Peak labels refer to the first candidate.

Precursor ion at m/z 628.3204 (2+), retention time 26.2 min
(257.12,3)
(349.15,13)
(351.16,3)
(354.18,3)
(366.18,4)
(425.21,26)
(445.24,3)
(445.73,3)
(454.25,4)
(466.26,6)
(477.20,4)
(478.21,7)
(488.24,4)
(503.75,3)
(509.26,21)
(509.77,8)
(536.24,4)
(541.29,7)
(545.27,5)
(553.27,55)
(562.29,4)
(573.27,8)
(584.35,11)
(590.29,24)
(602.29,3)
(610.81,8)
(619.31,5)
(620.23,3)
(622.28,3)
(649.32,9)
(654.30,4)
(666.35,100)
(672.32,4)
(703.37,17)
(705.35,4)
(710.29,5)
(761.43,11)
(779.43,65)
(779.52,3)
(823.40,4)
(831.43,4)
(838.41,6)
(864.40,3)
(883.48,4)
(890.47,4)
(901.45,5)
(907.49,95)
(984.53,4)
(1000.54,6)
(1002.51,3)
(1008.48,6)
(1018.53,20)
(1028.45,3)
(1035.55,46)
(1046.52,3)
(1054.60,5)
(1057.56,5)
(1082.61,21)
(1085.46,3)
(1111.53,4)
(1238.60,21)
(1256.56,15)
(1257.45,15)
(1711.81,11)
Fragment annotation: 425.21 = y3 +SYR, 553.27 = y4 +Q, 666.35 = y5 +L, 779.43 = y6 +L, 907.49 = y7 +Q, 454.25 = y7²⁺, 1035.55 = y8 +Q, 349.15 = b3 +GYQ, 477.20 = b4 +Q, 590.29 = b5 +L, 703.37 = b6 +L, 831.43 = b7 +Q, 536.24 = y4-NH3, 649.32 = y5-NH3, 890.47 = y7-NH3, 445.24 = y7-H2O²⁺, 445.73 = y7-NH3²⁺, 1018.53 = y8-NH3, 573.27 = b5-NH3, 562.29 = a5, 619.31 = precursor-H2O²⁺
Candidates:
#1 GYQQLLQSYR (prob. 99%)
Elemental formula: C56H86N16O17
Monoisotopic mass: 1254.6357 Da
Mass error: -7.5 ppm
Share of listed intensity explained: 65%
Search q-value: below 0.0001
Protein: PCI domain-containing protein (PDIGIT_LOCUS4688, A0A9W4U8H1)
Precursor neutral mass: 1254.626 Da
Order not shown by the fragments: G1-Y2, S8-R10

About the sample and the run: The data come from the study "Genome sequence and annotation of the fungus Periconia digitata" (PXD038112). The sample analysed here came from Periconia digitata. Experimental condition: strain: Y3 (CNCM I-4278); material: mycelium. enzyme=trypsin. Tandem mass spectra were obtained on timsTOF Pro.